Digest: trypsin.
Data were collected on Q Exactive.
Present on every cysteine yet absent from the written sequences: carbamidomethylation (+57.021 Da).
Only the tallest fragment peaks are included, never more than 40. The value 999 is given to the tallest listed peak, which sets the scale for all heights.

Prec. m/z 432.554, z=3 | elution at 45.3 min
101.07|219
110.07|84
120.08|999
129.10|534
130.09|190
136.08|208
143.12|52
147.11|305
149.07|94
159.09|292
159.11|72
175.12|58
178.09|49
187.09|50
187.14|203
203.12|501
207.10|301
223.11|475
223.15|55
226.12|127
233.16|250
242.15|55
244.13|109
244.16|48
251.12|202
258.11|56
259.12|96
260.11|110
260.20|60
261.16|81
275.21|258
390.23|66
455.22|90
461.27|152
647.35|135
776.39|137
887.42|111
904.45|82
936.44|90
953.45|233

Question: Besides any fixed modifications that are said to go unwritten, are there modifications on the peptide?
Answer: Negative.

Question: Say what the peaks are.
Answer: 147.11 y1; 275.21 y2; 390.23 y3; 461.27 y4; 647.35 y5; 776.39 y6; 904.45 y7; 261.16 b2; 129.10 y1-H2O; 130.09 y1-NH3; 887.42 y7-NH3; 233.16 a2; 244.13 int(DK); 258.11 int(QE); 260.11 int(MQ); 101.07 Q immonium; 120.08 F immonium; 159.09 W immonium

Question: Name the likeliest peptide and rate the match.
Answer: IFMQEWADKK
Conf.: 99%